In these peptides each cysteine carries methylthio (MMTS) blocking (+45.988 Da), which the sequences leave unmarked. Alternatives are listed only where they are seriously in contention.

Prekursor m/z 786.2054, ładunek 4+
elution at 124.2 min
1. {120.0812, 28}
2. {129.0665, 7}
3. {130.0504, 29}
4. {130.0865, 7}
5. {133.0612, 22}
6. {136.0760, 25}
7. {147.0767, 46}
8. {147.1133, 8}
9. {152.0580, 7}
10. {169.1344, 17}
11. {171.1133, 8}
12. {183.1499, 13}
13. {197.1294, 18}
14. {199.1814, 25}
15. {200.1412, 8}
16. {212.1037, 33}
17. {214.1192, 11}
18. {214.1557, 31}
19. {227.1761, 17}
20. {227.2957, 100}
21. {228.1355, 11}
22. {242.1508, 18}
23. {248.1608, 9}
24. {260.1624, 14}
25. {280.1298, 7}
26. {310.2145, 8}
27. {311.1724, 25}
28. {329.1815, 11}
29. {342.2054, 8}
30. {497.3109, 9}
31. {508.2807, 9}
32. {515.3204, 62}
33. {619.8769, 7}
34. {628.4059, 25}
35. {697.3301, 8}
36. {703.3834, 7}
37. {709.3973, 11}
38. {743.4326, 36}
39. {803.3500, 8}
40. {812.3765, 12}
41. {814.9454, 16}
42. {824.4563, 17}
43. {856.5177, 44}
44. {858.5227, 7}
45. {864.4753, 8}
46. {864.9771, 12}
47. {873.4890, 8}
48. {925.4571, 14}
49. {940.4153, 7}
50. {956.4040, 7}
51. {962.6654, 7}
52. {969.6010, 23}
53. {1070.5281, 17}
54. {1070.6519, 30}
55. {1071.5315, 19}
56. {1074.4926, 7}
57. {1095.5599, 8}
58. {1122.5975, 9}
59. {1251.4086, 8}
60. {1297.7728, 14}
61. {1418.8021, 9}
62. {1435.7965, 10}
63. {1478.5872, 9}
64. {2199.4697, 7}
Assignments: y1 +K 147.1133 | y2 +T 248.1608 | y5 +PGL 515.3204 | y6 +L 628.4059 | y7 +D 743.4326 | y8 +I 856.5177 | y9 +L 969.6010 | y10 +T 1070.6519 | y12 +NL 1297.7728 | b2 +QI 242.1508 | b3 +S 329.1815 | b13 1435.7965 | b16++ +PNV 873.4890 | y1-NH3 130.0865 | y5-H2O 497.3109 | b3-H2O 311.1724 | b5-NH3 508.2807 | b13-H2O++ 709.3973 | b15-H2O++ 814.9454 | b16-H2O++ 864.4753 | b16-NH3++ 864.9771 | a2 214.1557 | int(PV-CO) 169.1344 | int(GL) 171.1133 | int(PV) 197.1294 | int(LI-CO) 199.1814 | int(NL-CO) 200.1412 | int(PN) 212.1037 | int(NV) 214.1192 | int(LI) 227.1761 | int(NL) 228.1355 | int(VPI) 310.2145 | int(LID) 342.2054 | Imm-Y 136.0760
Proposed sequence: QISPVPIHLSIYSPNVVNLTLIDLPGLTK
Confidence: 90%
Mods: none
Elemental formula: C146H241N35O41
Error: +2.4 ppm
Matched intensity: 57%
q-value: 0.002
Stretches of unproven order: Q1-I2, P4-S13, P14-V16, N18-L19, P25-L27

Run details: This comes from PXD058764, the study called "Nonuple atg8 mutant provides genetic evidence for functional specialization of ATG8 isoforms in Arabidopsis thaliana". Species of origin: Arabidopsis thaliana. The study tests whether the nine ATG8 isoforms of Arabidopsis thaliana have specialised functions, using a nonuple atg8 mutant complemented with single isoforms. Proximity labelling proteomics (TurboID fused to ATG8A or ATG8H, with TurboID alone as control) in seedlings under nitrogen starvation or control medium identifies isoform-specific interactors. Conditions of this sample: strain: Col-0; material: seedlings, 7-day-old; extract: streptavidin pull-down of biotinylated proteins, on-bead trypsin digest. Proteolytic enzyme: trypsin. How were the spectra acquired? On Orbitrap Exploris 480, using HCD.